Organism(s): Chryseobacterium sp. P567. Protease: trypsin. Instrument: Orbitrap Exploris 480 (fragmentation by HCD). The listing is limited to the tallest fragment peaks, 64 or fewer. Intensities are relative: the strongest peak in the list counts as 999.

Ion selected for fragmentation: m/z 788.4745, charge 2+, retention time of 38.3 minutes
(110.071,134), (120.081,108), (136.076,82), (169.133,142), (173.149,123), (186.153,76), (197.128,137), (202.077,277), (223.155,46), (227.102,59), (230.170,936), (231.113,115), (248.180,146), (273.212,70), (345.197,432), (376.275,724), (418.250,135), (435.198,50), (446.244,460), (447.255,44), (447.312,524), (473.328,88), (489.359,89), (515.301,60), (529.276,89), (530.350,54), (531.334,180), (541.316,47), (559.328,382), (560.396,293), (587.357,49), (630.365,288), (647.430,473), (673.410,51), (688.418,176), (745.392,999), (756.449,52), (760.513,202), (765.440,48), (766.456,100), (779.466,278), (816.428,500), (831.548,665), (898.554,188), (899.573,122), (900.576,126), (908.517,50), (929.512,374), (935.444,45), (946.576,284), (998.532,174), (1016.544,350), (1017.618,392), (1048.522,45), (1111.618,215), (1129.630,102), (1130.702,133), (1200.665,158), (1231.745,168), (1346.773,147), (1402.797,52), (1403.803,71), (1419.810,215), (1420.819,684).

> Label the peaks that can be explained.
376.28: y1, 447.31: y2, 560.40: y3, 647.43: y4, 760.51: y5, 831.55: y6, 946.58: y7, 1017.62: y8, 1130.70: y9, 1231.75: y10, 345.20: b1, 446.24: b2, 559.33: b3, 630.37: b4, 745.39: b5, 816.43: b6, 929.51: b7, 1016.54: b8, 1129.63: b9, 1200.67: b10, 541.32: b3-H2O, 998.53: b8-H2O, 1111.62: b9-H2O, 418.25: a2, 531.33: a3, 779.47: parent-H2O^2, 230.17: intact tag

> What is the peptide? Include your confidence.
(tmt)-DTIADALSIAK(tmt)
Posterior probability: 0.99
Next best: none close

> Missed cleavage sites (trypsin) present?
Zero.